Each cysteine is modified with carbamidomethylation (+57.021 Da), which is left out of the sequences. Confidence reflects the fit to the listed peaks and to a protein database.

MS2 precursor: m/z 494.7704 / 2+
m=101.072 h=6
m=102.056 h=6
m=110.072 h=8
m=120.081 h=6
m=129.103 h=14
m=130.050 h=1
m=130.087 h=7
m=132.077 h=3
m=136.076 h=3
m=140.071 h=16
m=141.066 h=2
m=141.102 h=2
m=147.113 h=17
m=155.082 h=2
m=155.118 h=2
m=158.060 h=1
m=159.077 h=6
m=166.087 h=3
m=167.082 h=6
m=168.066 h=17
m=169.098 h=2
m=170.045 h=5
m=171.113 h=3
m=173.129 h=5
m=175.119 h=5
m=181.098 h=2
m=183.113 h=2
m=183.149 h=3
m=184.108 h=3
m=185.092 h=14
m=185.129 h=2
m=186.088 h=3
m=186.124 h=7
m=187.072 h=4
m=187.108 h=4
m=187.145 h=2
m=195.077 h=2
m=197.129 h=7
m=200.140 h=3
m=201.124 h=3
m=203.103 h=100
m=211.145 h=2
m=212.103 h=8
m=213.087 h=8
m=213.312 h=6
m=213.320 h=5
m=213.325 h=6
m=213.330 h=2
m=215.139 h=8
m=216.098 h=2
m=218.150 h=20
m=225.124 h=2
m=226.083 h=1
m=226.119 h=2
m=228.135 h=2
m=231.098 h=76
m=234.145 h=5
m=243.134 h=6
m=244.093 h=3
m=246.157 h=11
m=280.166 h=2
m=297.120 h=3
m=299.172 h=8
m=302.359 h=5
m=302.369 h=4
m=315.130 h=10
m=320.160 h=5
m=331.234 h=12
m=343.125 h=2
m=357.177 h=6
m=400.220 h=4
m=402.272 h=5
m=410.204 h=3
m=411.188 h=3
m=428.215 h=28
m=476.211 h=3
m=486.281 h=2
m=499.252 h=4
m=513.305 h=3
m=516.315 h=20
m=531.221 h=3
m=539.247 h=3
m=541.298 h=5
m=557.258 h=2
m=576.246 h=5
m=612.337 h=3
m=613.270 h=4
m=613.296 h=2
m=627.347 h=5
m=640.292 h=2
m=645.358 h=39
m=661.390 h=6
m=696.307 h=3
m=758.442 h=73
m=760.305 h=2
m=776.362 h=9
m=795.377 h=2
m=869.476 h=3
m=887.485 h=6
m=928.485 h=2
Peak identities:
102.056: immonium E
129.103: y1-H2O
130.087: y1-NH3
147.113: y1
185.129: internal-AI
186.088: internal-NA
200.140: y2-H2O
201.124: y2-NH3
203.103: a2
213.087: b2-H2O
215.139: internal-EI-CO
216.098: internal-EN-CO
218.150: y2
225.124: internal-EI-H2O
226.083: internal-EN-H2O
231.098: b2
243.134: internal-EI
244.093: internal-EN
297.120: internal-ENA-H2O
299.172: internal-NAI
315.130: internal-ENA
331.234: y3
357.177: internal-IEN
402.272: y4
428.215: internal-IENA
516.315: y5
627.347: y6-H2O
640.292: b6-H2O
645.358: y6
758.442: y7
869.476: y8-H2O
887.485: y8
Assignment: TEIENAIAK, 99%
Modified residues: none | Elemental formula: C42H73N11O16 | Matched intensity: 63% | Cleavages seen: 8 of 8 | From protein: Dot/Icm T4SS effector RavY (ravY, A0AAN5PEV5) | Protein positions: 23-31 | Taxon: Legionella pneumophila | Measured neutral mass: 987.526 Da | Order not fixed by the main ion series: none

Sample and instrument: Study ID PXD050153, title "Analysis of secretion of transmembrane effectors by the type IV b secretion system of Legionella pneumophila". Organism: Legionella pneumophila. The digest was prepared with trypsin. MS2 spectra: HCD, acquired on Q Exactive.